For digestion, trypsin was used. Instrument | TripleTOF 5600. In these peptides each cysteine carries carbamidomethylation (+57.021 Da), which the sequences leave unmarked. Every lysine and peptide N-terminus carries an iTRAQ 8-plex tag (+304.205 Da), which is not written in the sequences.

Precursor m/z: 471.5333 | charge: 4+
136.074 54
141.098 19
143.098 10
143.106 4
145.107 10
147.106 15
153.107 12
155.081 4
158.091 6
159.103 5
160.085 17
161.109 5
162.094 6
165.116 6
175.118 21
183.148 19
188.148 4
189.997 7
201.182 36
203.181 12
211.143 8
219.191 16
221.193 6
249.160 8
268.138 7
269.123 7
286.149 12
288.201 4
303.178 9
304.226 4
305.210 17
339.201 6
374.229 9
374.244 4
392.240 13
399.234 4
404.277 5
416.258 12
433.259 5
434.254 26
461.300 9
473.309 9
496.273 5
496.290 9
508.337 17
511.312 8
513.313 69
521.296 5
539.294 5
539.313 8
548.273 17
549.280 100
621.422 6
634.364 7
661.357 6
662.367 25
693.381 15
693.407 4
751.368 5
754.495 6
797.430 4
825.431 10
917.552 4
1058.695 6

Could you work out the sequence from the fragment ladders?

Neutral mass 1882.104 Da (precursor m/z 471.5333, 4+).

y series read C-terminus first; origin at water plus a proton (19.018):
y1 175.118: +156.100 = R
y2 303.178: +128.060 = Q
y3 416.258: +113.080 = L/I
y4 513.313: +97.055 = P
y6 1058.695: +545.382 = perhaps K(+304.21) + L/I (order unknown)
Intact peptide (MH+) less the final y ion: 824.42 = a gap, left open

The b ladder begins at 1.007 (a proton) and is read from the N-terminus:
b1 434.254: +433.247 = E with the terminal +304.21
b2 549.280: +115.026 = D
b3 662.367: +113.087 = L/I
b4 825.431: +163.064 = Y

What the steps support is EDLY[545.382 Da]PLQR; they leave the rest open. Each L may be isoleucine.

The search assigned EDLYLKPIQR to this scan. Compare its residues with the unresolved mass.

LK(itraq8) accounts for the 545.382 gap (calc. 545.384).
Total: 1882.114 Da calculated, 1882.104 Da from the precursor.

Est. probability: 99%
What each peak is:
* 175.118 = y1
* 303.178 = y2
* 416.258 = y3
* 513.313 = y4
* 473.309 = y5 2+
* 1058.695 = y6
* 434.254 = b1
* 549.280 = b2
* 662.367 = b3
* 825.431 = b4
* 158.091 = y1-NH3
* 286.149 = y2-NH3
* 399.234 = y3-NH3
* 496.290 = y4-NH3
* 634.364 = a3
* 797.430 = a4
* 183.148 = int PI-CO
* 211.143 = int PI
* 339.201 = int PIQ
* 136.074 = Y immonium
* 305.210 = cleaved tag